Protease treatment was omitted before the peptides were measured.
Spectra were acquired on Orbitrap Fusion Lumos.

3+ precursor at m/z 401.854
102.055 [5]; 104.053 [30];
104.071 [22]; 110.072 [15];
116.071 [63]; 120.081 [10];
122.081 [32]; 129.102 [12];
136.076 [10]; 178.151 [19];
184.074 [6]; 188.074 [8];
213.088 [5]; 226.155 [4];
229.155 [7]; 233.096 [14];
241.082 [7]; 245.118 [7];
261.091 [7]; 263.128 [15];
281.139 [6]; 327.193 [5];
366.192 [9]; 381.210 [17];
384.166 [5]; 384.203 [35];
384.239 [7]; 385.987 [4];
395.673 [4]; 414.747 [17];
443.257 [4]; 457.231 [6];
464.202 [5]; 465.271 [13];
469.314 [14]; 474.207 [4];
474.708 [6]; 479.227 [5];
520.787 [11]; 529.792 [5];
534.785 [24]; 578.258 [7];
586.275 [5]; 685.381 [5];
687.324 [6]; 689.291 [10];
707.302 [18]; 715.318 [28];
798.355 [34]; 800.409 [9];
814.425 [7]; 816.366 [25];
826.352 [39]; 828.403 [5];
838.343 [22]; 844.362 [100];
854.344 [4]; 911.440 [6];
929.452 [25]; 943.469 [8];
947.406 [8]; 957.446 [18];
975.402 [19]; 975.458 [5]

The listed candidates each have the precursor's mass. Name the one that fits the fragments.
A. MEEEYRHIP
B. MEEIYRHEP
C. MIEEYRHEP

Choice A (MEEEYRHIP).

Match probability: 99%
Peak assignments:
| m/z | ion |
|---|---|
| 102.055 | Imm-E |
| 104.053 | Imm-M |
| 110.072 | Imm-H |
| 116.071 | y(1) |
| 136.076 | Imm-Y |
| 229.155 | y(2) |
| 233.096 | a(2) |
| 261.091 | b(2) |
| 457.231 | int. YRH |
| 578.258 | int. EEYR |
| 586.275 | int. EYRH |
| 685.381 | y(5) |
| 814.425 | y(6) |
| 838.343 | b(6) |
| 943.469 | y(7) |
| 947.406 | a(7) |
| 975.402 | b(7) |